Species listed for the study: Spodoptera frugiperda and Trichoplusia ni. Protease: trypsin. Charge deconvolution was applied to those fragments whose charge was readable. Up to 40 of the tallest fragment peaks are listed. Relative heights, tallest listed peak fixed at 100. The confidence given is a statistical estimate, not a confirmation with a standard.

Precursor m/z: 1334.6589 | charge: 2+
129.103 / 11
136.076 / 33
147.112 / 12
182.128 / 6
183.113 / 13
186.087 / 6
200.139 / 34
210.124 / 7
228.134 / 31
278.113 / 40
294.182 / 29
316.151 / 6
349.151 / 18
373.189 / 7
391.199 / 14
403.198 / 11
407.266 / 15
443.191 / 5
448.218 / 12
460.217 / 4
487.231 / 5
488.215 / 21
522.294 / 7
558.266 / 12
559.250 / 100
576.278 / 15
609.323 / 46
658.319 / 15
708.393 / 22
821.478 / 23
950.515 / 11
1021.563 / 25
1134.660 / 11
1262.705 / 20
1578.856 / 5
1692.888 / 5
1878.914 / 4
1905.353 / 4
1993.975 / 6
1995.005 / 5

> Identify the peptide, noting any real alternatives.
QVYNAVDDANSTQGALAELVSDIFK - 0.99

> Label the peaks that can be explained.
129.103 is y1-H2O, 136.076 is immonium Y, 147.112 is y1, 186.087 is int(NA), 200.139 is a2, 210.124 is b2-H2O, 228.134 is b2, 278.113 is int(YN), 294.182 is y2, 316.151 is int(SDI), 349.151 is int(YNA), 373.189 is b3-H2O, 391.199 is b3, 407.266 is y3, 448.218 is int(VYNA), 487.231 is b4-H2O, 488.215 is b4-NH3, 522.294 is y4, 558.266 is b5-H2O, 559.250 is b5-NH3, 576.278 is b5, 609.323 is y5, 658.319 is b6-NH3, 708.393 is y6, 821.478 is y7, 950.515 is y8, 1021.563 is y9, 1134.660 is y10, 1262.705 is y12, 1578.856 is y15, 1692.888 is y16, 1993.975 is y19